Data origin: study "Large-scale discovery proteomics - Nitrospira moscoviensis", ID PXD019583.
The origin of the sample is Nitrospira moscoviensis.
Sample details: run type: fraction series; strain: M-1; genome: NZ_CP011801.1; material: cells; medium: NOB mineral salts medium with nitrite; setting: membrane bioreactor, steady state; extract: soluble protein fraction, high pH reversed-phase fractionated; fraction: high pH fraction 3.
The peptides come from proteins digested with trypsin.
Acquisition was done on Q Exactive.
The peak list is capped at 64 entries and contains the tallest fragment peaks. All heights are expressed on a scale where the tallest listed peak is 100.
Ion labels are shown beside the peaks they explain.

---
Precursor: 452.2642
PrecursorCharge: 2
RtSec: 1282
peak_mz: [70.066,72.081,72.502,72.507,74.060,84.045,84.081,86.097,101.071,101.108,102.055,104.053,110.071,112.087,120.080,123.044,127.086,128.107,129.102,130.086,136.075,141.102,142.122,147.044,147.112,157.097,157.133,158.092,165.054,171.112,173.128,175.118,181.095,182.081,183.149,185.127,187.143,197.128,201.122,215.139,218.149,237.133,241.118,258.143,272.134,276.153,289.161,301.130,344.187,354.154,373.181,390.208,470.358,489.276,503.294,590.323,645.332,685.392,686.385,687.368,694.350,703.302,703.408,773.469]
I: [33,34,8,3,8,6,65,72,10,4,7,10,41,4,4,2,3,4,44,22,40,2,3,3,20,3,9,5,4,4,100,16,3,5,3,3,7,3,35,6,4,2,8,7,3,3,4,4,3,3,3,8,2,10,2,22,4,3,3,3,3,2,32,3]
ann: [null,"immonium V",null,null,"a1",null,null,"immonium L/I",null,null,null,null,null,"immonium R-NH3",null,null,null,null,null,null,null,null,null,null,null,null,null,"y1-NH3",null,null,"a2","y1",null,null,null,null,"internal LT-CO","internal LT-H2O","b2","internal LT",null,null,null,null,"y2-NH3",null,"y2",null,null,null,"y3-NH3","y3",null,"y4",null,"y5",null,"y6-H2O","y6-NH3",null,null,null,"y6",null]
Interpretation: TVLTVTNR (prob. 99%)
Modifications: none
Molecular formula: C38H70N12O13
Precursor mass error: -5.2 ppm
Explained intensity: 47%
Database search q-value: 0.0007
Neutral mass: 902.514 Da
Residues the ladder does not order: T1-V2